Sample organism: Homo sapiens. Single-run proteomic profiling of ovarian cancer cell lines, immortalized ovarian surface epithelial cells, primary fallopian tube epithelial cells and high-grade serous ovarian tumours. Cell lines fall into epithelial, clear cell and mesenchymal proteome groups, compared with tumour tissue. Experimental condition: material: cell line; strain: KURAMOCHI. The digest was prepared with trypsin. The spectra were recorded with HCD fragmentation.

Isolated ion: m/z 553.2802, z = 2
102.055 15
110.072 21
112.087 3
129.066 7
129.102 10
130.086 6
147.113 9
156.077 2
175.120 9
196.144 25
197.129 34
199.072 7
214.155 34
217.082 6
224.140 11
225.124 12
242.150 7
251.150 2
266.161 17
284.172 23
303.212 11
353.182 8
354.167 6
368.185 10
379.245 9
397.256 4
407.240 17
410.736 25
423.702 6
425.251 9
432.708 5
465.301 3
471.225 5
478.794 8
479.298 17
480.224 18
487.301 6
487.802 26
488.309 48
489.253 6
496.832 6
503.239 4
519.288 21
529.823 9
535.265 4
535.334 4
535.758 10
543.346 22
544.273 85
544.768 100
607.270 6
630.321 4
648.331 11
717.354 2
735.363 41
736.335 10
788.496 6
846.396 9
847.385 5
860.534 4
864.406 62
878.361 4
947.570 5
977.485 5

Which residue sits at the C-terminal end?
Lysine (K).

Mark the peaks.
mz,ion
147.113,y1
303.212,y2
519.288,y4
648.331,y5
735.363,y6
368.185,y6(2+)
864.406,y7
432.708,y7(2+)
977.485,y8
489.253,y8(2+)
242.150,b2
480.224,b8(2+)
129.102,y1-18
130.086,y1-17
630.321,y5-18
717.354,y6-18
846.396,y7-18
847.385,y7-17
423.702,y7-18(2+)
224.140,b2-18
225.124,b2-17
353.182,b3-18
354.167,b3-17
471.225,b8-18(2+)
214.155,a2
544.273,precursor-18(2+)
544.768,precursor-17(2+)
199.072,int. ES-18
217.082,int. ES
102.055,E immonium
112.087,R-17 immonium

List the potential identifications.
QIESESERK
Estimated confidence: confident

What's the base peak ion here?
For m/z 544.768, the assignment is precursor-17(2+): the whole peptide after loss of ammonia.

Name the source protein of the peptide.
Mitogen-activated protein kinase kinase kinase 7 (MAP3K7, O43318), residues 64 to 72.